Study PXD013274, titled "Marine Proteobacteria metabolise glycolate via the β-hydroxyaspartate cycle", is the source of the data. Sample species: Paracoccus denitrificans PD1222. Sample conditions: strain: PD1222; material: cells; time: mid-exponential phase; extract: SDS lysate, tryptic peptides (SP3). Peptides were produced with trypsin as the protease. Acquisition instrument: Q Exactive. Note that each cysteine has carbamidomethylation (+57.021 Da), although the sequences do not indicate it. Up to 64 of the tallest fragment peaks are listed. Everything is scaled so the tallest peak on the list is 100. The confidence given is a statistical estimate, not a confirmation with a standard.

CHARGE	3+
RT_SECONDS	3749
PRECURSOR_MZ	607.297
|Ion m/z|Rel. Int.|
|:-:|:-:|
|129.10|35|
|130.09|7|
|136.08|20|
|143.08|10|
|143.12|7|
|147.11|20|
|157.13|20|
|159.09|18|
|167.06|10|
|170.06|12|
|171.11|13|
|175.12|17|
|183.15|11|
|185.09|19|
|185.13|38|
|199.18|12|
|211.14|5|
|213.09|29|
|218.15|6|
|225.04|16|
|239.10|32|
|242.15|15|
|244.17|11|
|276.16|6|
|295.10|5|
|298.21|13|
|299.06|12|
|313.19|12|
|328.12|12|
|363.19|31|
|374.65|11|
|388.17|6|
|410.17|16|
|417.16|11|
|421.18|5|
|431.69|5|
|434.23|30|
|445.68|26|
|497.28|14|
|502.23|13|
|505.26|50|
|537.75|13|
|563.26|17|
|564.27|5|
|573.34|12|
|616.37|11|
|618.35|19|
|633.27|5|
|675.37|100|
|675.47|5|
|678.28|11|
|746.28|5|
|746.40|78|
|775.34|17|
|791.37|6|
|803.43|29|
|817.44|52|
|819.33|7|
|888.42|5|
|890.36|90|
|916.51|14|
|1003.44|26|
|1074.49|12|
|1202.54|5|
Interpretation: DPDPAHDAALAAGLAASEK - 99%
Theoretical neutral mass: 1818.8748 Da
Bonds covered: 15 of 18
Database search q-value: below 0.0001
Protein's organism: Paracoccus denitrificans
Neutral mass: 1818.869 Da
Order not shown by the fragments: D1-P2, P4-H6
Interpreted peaks: 675.37 [y7] | 890.36 [b9] | 746.40 [y8] | 817.44 [y9] | 505.26 [y5] | 185.13 [AL internal] | 129.10 [y1-H2O] | 363.19 [y3] | 434.23 [y4] | 213.09 [b2] | 1003.44 [b10] | 445.68 [b9^2] | 157.13 [AL-CO internal] | 147.11 [y1] | 185.09 [a2] | 618.35 [y6] | 563.26 [PAHDAA internal] | 410.17 [b8^2] | 242.15 [AGL internal] | 537.75 [b11^2] | 171.11 [GL internal] | 502.23 [b10^2] | 1074.49 [b11] | 313.19 [LAAG internal] | 328.12 [b3] | 374.65 [b7^2] | 143.08 [AA internal] | 130.09 [y1-NH3] | 819.33 [b8] | 143.12 [GL-CO internal] | 276.16 [y2] | 1202.54 [b13] | 421.18 [DPAH internal] | 633.27 [b6]